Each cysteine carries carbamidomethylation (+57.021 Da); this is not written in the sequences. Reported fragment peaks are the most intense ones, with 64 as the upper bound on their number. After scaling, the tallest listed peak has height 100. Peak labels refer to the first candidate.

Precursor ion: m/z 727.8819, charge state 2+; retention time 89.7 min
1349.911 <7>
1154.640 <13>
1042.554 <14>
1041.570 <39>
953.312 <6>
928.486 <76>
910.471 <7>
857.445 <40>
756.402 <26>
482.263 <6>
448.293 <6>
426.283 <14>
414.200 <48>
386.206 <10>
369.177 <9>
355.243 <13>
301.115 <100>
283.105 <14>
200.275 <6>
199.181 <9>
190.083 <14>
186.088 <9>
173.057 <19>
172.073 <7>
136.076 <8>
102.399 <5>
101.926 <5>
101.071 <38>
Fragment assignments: 355.243 [y3], 426.283 [y4], 857.445 [y9], 928.486 [y10], 1041.570 [y11], 1154.640 [y12], 173.057 [b2], 301.115 [b3], 414.200 [b4], 756.402 [b8], 910.471 [y10-H2O], 283.105 [b3-H2O], 386.206 [a4], 186.088 [internal-GQ], 101.071 [Q immonium]
Candidate sequences:
- DGQLIATGSADASIK(+8.01) (0.99)
Mass error: -0.8 ppm
Explained intensity: 82%
Bonds covered: 8 of 14
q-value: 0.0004
Taxon: Homo sapiens
Neutral mass: 1453.749 Da
Stretches of unproven order: D1-G2, T7-G8, S9-D11, S13-K15

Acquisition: Organism: Homo sapiens. Sample details: strain: SNU-5; material: cells; health: stomach cancer; fraction: fraction 7. Protein cleavage by trypsin. Instrument and fragmentation method: Q Exactive, HCD.